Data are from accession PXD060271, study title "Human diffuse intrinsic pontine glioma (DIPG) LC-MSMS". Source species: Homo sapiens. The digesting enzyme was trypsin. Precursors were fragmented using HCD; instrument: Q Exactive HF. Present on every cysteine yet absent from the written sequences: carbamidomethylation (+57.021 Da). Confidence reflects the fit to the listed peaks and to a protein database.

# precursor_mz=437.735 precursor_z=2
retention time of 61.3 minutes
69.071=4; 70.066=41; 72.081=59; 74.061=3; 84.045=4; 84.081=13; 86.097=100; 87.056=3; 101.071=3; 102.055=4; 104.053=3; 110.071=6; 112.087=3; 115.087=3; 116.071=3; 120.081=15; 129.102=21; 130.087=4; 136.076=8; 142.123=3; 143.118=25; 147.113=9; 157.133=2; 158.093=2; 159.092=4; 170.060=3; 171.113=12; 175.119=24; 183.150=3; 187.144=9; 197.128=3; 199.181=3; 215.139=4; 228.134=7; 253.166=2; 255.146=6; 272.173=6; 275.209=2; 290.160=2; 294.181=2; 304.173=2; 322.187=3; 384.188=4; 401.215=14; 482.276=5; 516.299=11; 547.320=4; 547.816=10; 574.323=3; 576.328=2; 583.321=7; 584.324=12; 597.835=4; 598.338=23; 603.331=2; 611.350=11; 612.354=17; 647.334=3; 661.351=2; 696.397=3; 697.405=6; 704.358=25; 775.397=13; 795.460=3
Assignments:
ion	m/z
y1	175.119
y2	272.173
y4	516.299
y5	647.334
y6	704.358
y7	775.397
b2	171.113
b3	228.134
y1-NH3	158.093
y2-NH3	255.146
a2	143.118
P immonium	70.066
V immonium	72.081
L/I immonium	86.097
M immonium	104.053
R-NH3 immonium	112.087
Rank 1: VAGMLMPR 0.99
Mods: none
Matched intensity: 55%
Bond coverage: 6 of 7
Protein's organism: Homo sapiens
Neutral mass: 873.455 Da
Residues whose order the peaks leave open: L5-M6